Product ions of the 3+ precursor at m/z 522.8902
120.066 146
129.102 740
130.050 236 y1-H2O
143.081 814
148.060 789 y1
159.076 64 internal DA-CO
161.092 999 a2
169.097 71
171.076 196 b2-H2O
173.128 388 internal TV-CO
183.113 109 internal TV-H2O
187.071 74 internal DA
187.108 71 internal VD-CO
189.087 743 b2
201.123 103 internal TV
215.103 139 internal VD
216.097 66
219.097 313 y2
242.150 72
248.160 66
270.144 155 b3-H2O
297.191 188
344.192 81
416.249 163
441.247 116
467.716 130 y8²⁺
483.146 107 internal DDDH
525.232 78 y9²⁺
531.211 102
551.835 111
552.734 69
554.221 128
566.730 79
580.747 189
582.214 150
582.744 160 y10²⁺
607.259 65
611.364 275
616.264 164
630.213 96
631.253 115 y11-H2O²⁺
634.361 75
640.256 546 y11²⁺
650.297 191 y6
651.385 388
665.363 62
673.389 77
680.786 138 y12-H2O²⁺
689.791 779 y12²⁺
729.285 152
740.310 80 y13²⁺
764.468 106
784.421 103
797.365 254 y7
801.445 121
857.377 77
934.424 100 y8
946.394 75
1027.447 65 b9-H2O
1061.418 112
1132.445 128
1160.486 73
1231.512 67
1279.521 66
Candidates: {"STVDDDHFKSTDAE": 0.99}
Modifications: none | Molecular formula: C64H95N17O29 | Calculated mass: 1565.6482 Da | Mass error: +0.4 ppm | Intensity explained: 56% | Backbone bonds with an ion: 10 of 13 | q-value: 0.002 | From protein: Replication protein A 32 kDa subunit (RPA2, P15927) | Protein positions: 257-270 | Protein's organism: Homo sapiens | Precursor neutral mass: 1565.649 Da

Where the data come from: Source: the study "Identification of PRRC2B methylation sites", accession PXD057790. The sample was prepared from Homo sapiens. Cleaved with chymotrypsin. How were the spectra acquired? On Q Exactive, using HCD.